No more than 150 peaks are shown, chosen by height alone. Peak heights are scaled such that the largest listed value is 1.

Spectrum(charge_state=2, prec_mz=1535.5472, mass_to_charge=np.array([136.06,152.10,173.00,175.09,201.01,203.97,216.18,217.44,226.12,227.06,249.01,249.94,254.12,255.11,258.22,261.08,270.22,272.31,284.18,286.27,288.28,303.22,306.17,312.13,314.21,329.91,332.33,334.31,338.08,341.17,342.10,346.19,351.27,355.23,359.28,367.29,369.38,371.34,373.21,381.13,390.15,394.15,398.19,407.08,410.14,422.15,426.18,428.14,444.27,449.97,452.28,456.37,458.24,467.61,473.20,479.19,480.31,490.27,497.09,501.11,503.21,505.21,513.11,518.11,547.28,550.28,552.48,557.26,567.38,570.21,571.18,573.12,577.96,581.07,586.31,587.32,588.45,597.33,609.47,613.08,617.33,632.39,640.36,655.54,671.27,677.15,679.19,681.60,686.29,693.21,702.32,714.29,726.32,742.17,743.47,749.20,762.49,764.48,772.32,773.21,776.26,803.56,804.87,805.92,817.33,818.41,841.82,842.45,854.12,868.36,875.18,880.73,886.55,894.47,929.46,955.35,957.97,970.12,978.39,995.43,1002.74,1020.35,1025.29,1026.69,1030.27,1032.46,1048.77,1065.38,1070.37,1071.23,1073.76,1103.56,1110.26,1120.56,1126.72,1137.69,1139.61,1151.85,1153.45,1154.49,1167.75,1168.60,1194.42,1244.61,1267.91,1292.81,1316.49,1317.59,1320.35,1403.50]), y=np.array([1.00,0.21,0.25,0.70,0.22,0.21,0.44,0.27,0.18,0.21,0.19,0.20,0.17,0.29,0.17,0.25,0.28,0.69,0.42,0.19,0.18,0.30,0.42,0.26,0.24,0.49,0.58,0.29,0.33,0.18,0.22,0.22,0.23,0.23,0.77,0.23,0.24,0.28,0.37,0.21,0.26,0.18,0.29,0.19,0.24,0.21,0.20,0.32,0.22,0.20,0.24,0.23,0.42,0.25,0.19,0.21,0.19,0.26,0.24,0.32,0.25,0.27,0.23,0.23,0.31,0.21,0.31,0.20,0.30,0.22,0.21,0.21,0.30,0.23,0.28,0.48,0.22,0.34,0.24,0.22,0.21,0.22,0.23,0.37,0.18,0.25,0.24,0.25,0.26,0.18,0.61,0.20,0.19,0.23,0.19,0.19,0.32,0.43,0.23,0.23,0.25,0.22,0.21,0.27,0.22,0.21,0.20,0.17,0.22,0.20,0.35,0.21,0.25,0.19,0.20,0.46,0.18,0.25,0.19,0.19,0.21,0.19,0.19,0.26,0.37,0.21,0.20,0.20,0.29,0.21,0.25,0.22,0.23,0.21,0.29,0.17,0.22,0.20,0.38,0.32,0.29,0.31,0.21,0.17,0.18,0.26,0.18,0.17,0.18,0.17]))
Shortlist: none found
Precursor neutral mass: 3069.080 Da

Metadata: The analysed material came from Mus musculus. Measured on Orbitrap Fusion Lumos. Fragment tolerance: 0.5 m/z.